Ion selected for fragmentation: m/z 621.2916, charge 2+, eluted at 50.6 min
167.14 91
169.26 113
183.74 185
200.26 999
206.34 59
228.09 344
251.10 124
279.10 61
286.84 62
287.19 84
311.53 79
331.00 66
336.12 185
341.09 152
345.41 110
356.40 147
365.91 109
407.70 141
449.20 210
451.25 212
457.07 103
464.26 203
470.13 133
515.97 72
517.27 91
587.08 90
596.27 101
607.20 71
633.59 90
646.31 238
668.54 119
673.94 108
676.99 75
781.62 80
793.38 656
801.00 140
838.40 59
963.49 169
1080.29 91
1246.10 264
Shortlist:
  DYGLFQ[+0.9840]INDR [firm]
Molecular formula: C55H80N14O19
Calculated mass: 1240.5724 Da
Explained intensity: 29%
Source protein: Lysozyme (P48816)
Taxon: Bombyx mori
Neutral mass: 1240.569 Da
Residues the ladder does not order: D1-Y2, N8-R10
Assignments:
ion	m/z
y6	793.38
y5	646.31
b4	449.20
b3	336.12
y8	963.49
a2	251.10
b5	596.27
y4	517.27
b2	279.10
b7	838.40

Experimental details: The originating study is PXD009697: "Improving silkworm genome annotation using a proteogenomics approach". The sample was taken from Bombyx mori. Proteogenomic reannotation of the silkworm genome using about 9.8 million mass spectra pooled from earlier proteomics analyses of many silkworm tissues (silk glands, gonads, head, brain, endocrine glands, hemolymph, fat body, embryo) of domestic silkworm and posterior silk gland of wild silkworm. Spectra were searched to find new genes, splice variants and corrected gene models. The enzyme used for digestion was trypsin. The instrument was LTQ Orbitrap.